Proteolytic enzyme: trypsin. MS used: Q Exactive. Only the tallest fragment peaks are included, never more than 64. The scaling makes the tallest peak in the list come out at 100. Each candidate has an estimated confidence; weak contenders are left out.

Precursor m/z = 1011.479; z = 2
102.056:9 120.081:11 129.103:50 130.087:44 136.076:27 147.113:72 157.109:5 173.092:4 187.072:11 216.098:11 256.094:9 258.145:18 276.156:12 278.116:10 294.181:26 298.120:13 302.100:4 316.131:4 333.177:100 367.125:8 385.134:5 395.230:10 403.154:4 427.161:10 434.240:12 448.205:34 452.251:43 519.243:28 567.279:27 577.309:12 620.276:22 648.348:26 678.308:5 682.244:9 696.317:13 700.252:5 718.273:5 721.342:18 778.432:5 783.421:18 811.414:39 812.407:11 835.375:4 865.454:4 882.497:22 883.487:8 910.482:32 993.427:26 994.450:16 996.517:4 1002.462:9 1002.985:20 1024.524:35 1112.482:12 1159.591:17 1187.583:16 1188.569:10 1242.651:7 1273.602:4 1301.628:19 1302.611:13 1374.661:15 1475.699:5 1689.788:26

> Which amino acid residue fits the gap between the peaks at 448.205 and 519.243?
That is a gap of 71.038, so it matches alanine (A) (residue mass 71.037).

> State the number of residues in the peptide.
A total of 18 residues.

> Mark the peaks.
imm E = 102.056, y1-H2O = 129.103, y1-NH3 = 130.087, imm Y = 136.076, y1 = 147.113, int TA = 173.092, int AD = 187.072, int NT = 216.098, y2-H2O = 258.145, y2 = 276.156, int NY = 278.116, int DGE = 302.100, y3 = 333.177, y4 = 448.205, y5 = 519.243, b5 = 577.309, b6 = 648.348, y7 = 721.342, a7 = 783.421, b7 = 811.414, y8 = 835.375, b8 = 910.482, b9 = 1024.524, y10 = 1112.482, a10 = 1159.591, b10 = 1187.583, b11 = 1301.628, b15 = 1689.788

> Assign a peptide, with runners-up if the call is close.
RSLGYAYVNYNTTADGEK [near certain, 99%]

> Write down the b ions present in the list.
b5, b6, b7, b8, b9, b10, b11 and b15.